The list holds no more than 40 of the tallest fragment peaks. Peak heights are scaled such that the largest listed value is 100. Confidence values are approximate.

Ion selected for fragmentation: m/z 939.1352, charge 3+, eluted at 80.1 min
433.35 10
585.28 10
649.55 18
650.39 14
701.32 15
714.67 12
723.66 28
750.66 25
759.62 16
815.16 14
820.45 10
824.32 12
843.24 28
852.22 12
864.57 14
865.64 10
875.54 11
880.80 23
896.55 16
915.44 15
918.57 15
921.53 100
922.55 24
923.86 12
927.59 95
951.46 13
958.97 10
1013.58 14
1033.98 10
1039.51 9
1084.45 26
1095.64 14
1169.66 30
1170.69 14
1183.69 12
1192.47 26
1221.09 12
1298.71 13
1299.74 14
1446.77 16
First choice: [+229.1629]-TK[+229.1629]SC[+47.9847]SGVEFSTSGSSNTDTGK[+229.1629]
Probability: 0.80
Other contenders: another sequence or form, probability 0.20
Measured neutral mass: 2814.384 Da
Labelled peaks: 433.35 [y2], 649.55 [y4], 723.66 [b9(2+)], 750.66 [y13-H2O(2+) or y5], 759.62 [y13(2+)], 815.16 [y14-H2O(2+)], 824.32 [y14(2+)], 852.22 [b12-H2O(2+)], 864.57 [y6], 865.64 [y6 13C], 951.46 [y7], 1013.58 [b5], 1033.98 [b16(2+)], 1084.45 [b17(2+)], 1095.64 [y9], 1169.66 [b7], 1170.69 [b7 13C], 1192.47 [b19(2+)], 1298.71 [b8]

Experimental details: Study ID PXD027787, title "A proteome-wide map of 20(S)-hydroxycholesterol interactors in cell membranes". The biological material was derived from Mus musculus. Conditions of this sample: strain: NIH3T3; material: cell lysate; extract: biotinylated 20(S)-hydroxycholesterol probe pulldown; method: TMT6plex labelling, real-time search. For digestion, trypsin was used. Fragmentation was carried out by CID. Low-resolution MS/MS; allow 0.5 m/z on fragment masses.